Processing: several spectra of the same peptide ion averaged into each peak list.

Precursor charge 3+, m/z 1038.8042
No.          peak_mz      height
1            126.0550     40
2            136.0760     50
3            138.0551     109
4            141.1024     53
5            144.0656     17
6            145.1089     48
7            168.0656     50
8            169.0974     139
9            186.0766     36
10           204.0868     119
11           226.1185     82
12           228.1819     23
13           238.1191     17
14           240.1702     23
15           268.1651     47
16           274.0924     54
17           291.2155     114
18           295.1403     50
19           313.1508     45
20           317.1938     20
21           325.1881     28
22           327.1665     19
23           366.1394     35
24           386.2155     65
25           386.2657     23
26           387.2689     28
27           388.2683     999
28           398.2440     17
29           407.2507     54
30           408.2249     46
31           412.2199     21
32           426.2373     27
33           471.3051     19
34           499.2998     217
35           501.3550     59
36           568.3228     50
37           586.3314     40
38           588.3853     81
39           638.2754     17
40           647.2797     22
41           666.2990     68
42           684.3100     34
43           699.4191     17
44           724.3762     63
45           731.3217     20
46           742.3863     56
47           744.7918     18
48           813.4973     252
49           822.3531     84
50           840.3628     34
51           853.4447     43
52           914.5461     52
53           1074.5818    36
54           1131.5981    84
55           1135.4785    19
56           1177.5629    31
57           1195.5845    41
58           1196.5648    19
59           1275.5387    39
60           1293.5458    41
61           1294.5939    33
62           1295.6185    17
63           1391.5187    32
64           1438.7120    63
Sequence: (itraq4)-TAS(ph)ISSS(ph)PSEGTPAVGSYGC(cam)TPQSLPK(itraq4)
How sure: 0.65
Alternatives: (itraq4)-TAS(ph)ISS(ph)SPSEGTPAVGSYGC(cam)TPQSLPK(itraq4), probability 0.20; (itraq4)-TAS(ph)ISSSPSEGT(ph)PAVGSYGC(cam)TPQSLPK(itraq4), probability 0.05
The site of the modification is ambiguous.
Peak labels, assuming the first: 136.0760 (imm(Y)) | 141.1024 (PA-CO internal) | 145.1089 (tag ion) | 169.0974 (PA internal) | 226.1185 (PQ internal) | 268.1651 (PAV internal) | 291.2155 (y1) | 295.1403 (PQS-H2O internal) | 313.1508 (PQS internal) | 317.1938 (b2) | 325.1881 (PAVG internal) | 327.1665 (TPQ internal) | 386.2155 (b3-H3PO4) | 388.2683 (y2) | 398.2440 (y6-H2O++) | 407.2507 (y6++) | 412.2199 (PAVGS internal) | 426.2373 (PQSL internal) | 499.2998 (b4-H3PO4) | 501.3550 (y3) | 586.3314 (b5-H3PO4) | 588.3853 (y4) | 666.2990 (b5-H2O) | 684.3100 (b5) | 699.4191 (y5-NH3) | 813.4973 (y6) | 840.3628 (b7-H3PO4) | 853.4447 (y15++) | 914.5461 (y7) | 1074.5818 (y8) | 1131.5981 (y9) | 1391.5187 (b12-H2O) | 1438.7120 (y12)

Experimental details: This sample is of Mus musculus origin. The technique used to fragment the peptides was HCD.